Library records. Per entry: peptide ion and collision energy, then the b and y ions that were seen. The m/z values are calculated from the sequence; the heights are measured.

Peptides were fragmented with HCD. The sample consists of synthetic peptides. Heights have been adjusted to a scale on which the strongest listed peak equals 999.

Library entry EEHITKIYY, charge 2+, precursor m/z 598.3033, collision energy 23
182.081; I=689 = y1+ | 259.092; I=150 = b2+ | 345.145; I=719 = y2+ | 396.151; I=330 = b3+ | 458.229; I=70 = y3+ | 469.261; I=999 = y7++ | 507.766; I=759 = b8++ | 509.235; I=140 = b4+ | 533.782; I=140 = y8++ | 586.324; I=60 = y4+ |
610.283; I=60 = b5+ | 687.371; I=500 = y5+ | 738.378; I=170 = b6+ | 800.455; I=270 = y6+ | 851.462; I=430 = b7+ | 937.514; I=110 = y7+ | 1014.525; I=270 = b8+

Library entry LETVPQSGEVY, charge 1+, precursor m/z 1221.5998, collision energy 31
243.134; I=140 = b2+ | 281.150; I=50 = y2+ | 344.182; I=210 = b3+ | 443.250; I=40 = b4+ | 554.246; I=50 = y5+ | 682.304; I=20 = y6+ | 779.357; I=999 = y7+ | 878.425; I=30 = y8+ | 941.457; I=20 = b9+

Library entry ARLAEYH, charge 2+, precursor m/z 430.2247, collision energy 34
156.077; I=999 = y1+ | 228.146; I=60 = b2+ | 319.140; I=120 = y2+ | 341.230; I=30 = b3+ | 412.267; I=90 = b4+ | 448.183; I=20 = y3+ | 519.220; I=30 = y4+ | 541.309; I=789 = b5+ | 632.304; I=50 = y5+ | 704.373; I=360 = b6+